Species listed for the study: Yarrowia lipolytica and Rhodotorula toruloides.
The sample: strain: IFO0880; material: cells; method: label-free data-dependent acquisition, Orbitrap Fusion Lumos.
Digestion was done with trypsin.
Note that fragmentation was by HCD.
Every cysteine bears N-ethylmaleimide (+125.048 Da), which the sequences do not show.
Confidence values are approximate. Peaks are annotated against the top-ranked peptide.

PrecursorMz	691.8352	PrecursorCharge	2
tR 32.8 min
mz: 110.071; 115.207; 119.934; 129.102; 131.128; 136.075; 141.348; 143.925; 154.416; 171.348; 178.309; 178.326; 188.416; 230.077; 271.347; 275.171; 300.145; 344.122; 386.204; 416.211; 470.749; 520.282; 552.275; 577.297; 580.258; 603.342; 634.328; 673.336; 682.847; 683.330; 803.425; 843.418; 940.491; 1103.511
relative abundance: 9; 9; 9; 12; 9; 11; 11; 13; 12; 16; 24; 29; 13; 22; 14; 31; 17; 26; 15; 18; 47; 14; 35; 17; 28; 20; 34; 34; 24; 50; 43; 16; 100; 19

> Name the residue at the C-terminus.
Arginine (R)

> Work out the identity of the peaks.
y5+ (603.342), y7+ (803.425), y8+ (940.491), y8++ (470.749), y9++ (520.282), y10++ (577.297), y11++ (634.328), b2+ (230.077), b3+ (344.122), b5+ (580.258), b10-H2O+ (1103.511), precursor-NH3++ (683.330), Imm-H (110.071)

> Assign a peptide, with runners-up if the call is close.
- DNNVHEALEVSR	99%

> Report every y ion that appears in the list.
y5, y7, y8, y9, y10 and y11.

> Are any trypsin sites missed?
No missed sites.